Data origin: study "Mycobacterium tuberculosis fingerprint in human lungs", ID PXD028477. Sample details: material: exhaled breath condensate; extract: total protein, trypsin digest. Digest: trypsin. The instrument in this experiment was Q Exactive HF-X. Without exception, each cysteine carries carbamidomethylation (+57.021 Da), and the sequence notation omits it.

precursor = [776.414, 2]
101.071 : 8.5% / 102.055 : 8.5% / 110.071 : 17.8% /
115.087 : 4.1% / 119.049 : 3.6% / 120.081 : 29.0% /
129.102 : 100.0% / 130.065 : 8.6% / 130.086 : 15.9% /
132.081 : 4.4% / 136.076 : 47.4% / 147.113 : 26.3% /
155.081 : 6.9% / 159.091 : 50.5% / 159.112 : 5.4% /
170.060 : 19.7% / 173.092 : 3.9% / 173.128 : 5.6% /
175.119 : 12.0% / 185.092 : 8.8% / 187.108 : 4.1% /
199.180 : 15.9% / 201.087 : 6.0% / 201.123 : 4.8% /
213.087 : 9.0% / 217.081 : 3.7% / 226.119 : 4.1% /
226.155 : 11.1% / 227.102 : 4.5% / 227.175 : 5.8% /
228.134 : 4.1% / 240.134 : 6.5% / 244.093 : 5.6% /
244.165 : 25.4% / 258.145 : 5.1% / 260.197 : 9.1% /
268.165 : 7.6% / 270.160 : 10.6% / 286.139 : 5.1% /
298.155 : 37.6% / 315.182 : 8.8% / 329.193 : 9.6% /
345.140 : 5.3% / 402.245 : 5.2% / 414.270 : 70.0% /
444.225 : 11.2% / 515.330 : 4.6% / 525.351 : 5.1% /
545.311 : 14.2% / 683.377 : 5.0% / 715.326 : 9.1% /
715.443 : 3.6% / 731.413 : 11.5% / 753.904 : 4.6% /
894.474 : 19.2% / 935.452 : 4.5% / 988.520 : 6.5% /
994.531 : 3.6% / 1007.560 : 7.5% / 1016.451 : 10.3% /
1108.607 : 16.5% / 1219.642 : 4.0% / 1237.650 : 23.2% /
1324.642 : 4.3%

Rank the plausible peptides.
WKETLYSVMPGLK
Conf.: 0.99
Could also be: none

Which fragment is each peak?
| m/z | ion |
|---|---|
| 102.06 | Imm-E |
| 129.10 | y1-H2O |
| 130.09 | y1-NH3 |
| 136.08 | Imm-Y |
| 147.11 | y1 |
| 155.08 | internal PG |
| 159.09 | Imm-W |
| 159.11 | internal SV-CO |
| 187.11 | internal SV |
| 240.13 | internal KE-H2O |
| 258.15 | internal KE |
| 260.20 | y2 |
| 268.17 | internal PGL |
| 298.16 | b2-NH3 |
| 315.18 | b2 |
| 414.27 | y4 |
| 444.23 | b3 |
| 545.31 | y5 |
| 683.38 | y12(2+) |
| 731.41 | y7 |
| 894.47 | y8 |
| 1007.56 | y9 |
| 1108.61 | y10 |
| 1219.64 | y11-H2O |
| 1237.65 | y11 |

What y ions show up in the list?
y1, y2, y4, y5, y7, y8, y9, y10, y11 and y12.

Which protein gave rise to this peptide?
Inter-alpha-trypsin inhibitor heavy chain H4 (ITIH4, Q3T052, Bos taurus), residues 800 to 812.